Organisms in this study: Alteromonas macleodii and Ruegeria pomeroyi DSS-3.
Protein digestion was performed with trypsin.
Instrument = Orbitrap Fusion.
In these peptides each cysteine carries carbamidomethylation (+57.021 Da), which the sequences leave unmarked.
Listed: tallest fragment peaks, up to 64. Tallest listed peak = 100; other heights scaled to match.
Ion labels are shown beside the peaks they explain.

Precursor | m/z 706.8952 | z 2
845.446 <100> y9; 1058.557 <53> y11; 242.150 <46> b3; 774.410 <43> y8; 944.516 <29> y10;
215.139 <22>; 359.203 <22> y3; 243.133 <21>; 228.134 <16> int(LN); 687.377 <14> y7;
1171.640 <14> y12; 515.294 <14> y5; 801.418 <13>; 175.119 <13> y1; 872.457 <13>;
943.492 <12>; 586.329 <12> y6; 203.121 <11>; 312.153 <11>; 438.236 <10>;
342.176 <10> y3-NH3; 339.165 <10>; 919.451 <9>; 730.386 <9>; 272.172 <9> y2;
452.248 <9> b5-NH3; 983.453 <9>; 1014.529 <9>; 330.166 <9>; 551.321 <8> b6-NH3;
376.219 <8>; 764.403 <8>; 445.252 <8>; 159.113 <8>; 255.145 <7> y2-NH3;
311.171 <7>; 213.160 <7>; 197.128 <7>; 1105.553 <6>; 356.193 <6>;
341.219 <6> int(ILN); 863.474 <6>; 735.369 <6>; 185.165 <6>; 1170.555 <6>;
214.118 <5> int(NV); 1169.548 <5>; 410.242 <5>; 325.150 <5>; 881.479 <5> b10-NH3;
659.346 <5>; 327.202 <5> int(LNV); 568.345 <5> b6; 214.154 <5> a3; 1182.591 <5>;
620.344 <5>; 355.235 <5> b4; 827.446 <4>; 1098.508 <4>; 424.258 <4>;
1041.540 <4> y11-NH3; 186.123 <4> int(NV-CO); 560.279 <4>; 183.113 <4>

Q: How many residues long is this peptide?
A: Peptide length = 15 residues.

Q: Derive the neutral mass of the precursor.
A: Evaluating 2 × (m/z − 1.00728) gives 1411.776 Da.

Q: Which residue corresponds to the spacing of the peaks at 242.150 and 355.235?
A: Spacing 113.085 -> leucine or isoleucine (L/I), residue mass 113.084.

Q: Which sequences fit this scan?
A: GAILNVASTAGVSPR [99%]

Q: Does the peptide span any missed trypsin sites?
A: None.

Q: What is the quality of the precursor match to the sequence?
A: Taking 706.8964 as the calculated m/z, the error equals -1.8 ppm.